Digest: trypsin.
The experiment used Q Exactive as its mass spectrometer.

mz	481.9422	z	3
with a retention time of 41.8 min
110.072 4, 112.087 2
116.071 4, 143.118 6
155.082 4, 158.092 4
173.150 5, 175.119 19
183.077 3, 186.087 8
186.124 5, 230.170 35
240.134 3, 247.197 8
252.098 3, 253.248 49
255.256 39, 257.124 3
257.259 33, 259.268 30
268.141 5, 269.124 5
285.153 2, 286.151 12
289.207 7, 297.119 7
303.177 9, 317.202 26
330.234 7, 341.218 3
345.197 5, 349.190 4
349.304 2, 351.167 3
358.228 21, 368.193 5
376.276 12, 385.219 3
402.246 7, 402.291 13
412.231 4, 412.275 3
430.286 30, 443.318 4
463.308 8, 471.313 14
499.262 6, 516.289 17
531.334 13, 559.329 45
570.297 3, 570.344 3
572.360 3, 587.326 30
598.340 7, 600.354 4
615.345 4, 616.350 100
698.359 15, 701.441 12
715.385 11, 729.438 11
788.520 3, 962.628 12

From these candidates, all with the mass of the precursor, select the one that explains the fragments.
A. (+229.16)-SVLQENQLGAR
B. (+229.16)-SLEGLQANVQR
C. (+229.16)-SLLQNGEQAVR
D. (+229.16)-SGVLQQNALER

The answer is B, (+229.16)-SLEGLQANVQR. Number of matched b and y ions: 3 for A, 11 for B, 3 for C and 2 for D.

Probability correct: 0.99
Peak labels:
- 616.350: b4
- 559.329: b3
- 230.170: intact tag
- 430.286: b2
- 587.326: y5
- 317.202: b1
- 175.119: y1
- 516.289: y4
- 698.359: y6-NH3
- 402.291: a2
- 531.334: a3
- 701.441: a5
- 286.151: y2-NH3
- 715.385: y6
- 729.438: b5
- 303.177: y2
- 186.087: internal AN
- 598.340: b4-H2O
- 289.207: a1
- 402.246: y3
- 499.262: y4-NH3
- 158.092: y1-NH3
- 385.219: y3-NH3
- 412.275: b2-H2O
- 570.297: y5-NH3
- 285.153: internal ANV
- 112.087: immonium R-NH3